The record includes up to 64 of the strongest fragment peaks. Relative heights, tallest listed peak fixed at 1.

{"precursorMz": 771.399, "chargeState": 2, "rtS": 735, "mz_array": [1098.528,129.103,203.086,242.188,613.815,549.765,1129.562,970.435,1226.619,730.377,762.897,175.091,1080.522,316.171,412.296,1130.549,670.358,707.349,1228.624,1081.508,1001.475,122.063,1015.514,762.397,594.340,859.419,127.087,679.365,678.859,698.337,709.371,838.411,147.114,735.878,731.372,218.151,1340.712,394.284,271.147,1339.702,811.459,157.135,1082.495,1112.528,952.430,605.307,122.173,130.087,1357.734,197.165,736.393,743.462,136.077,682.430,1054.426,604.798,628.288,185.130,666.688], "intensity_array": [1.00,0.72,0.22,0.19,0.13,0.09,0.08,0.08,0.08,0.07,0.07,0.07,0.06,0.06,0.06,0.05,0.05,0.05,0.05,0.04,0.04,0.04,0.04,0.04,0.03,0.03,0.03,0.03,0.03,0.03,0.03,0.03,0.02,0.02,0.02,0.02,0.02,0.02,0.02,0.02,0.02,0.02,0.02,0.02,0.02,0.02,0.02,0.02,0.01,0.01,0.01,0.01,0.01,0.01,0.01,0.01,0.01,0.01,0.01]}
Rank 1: AMLKPYEDRGYAK, probability 99%
Modified residues: none; Formula: C69H108N18O20S; Share of listed intensity explained: 75%; Backbone bonds with an ion: 10 of 12; Precursor neutral mass: 1540.783 Da; Stretches of unproven order: R9-Y11
Labelled peaks:
| m/z | ion |
|---|---|
| 129.103 | y1-H2O |
| 130.087 | y1-NH3 |
| 136.077 | imm(Y) |
| 147.114 | y1 |
| 175.091 | a2 |
| 203.086 | b2 |
| 218.151 | y2 |
| 242.188 | internal-LK |
| 316.171 | b3 |
| 549.765 | y9++ |
| 594.340 | y5 |
| 605.307 | y10-NH3++ |
| 613.815 | y10++ |
| 670.358 | y11++ |
| 709.371 | y6 |
| 735.878 | y12++ |
| 762.397 | precursor-H2O++ |
| 838.411 | y7 |
| 1001.475 | y8 |
| 1080.522 | y9-H2O |
| 1081.508 | y9-NH3 |
| 1098.528 | y9 |
| 1226.619 | y10 |
| 1339.702 | y11 |
| 1340.712 | y11 iso1 |
Probable second peptide in the scan: ALKVNGVEPTAENAK [z=2] - b2 185.130, b4 412.296, b7 682.430, y7 730.377, y8 859.419, y10 1015.514, y11 1129.562, y12 1228.624

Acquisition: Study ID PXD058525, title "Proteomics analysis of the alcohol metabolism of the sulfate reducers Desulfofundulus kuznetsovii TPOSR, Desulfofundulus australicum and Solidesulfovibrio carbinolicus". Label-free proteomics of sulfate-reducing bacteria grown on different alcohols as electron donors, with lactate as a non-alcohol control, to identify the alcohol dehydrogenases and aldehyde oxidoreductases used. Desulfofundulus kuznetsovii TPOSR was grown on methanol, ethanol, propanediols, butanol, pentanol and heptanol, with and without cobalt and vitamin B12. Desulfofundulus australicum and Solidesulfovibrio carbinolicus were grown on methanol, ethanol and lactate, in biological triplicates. Experimental condition: material: cells; genotype: wild type; treatment: electron donor: ethanol; dose: 20 mM; medium: sulfate basal medium with cobalt and vitamin B12; time: mid-exponential phase. Digestion enzyme: trypsin. The spectra come from Orbitrap Exploris 480, and fragmentation was by HCD.